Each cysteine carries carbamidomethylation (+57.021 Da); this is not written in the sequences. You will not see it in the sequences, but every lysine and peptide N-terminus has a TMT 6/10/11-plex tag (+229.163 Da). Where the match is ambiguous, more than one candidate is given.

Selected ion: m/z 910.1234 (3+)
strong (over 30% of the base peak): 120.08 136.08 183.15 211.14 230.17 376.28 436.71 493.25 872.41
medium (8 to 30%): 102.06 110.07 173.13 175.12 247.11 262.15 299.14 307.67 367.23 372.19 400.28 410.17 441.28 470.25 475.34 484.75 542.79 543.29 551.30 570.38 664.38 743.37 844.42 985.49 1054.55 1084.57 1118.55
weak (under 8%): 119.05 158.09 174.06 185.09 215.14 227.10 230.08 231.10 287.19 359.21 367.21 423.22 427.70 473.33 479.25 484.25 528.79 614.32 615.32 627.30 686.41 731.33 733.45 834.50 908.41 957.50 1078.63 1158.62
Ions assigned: {"136.08": "imm. Y", "493.25": "b6 2+", "436.71": "b5 2+", "230.17": "cleaved tag", "872.41": "b5", "183.15": "internal-PL-CO", "211.14": "internal-PL", "1084.57": "b7", "1054.55": "y9-CH4SO", "985.49": "b6", "110.07": "imm. H", "307.67": "b3 2+", "844.42": "a5", "175.12": "y1", "743.37": "b4", "372.19": "b4 2+", "262.15": "y2", "367.23": "b1", "102.06": "imm. E", "542.79": "b7 2+", "543.29": "b7 2+ isotope", "1118.55": "y9", "484.75": "b6-H2O 2+ isotope", "484.25": "b6-H2O 2+", "427.70": "b5-H2O 2+", "614.32": "b3", "158.09": "y1-NH3", "957.50": "a6", "731.33": "y6-CH4SO", "908.41": "y7"}
Call: HGW[Trp->Kynurenin]EELVYYTVPLIQEM[Oxidation]ESR [0.85]
Chemical formula: C120[13C]4H187N28[15N]O38S | Calculated monoisotopic mass: 2727.3417 Da | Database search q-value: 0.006 | Species: Mus musculus

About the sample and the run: Organism: Mus musculus. The sample: strain: C57BL/6 background; material: tibialis anterior muscle; health: mixed: healthy and Duchenne muscular dystrophy models; multiplexed genotypes: wild type, mdx, mdx52 (3 mice each); fraction: IEF fraction 48. The digesting enzyme was trypsin. Instrument and fragmentation method: Q Exactive, HCD.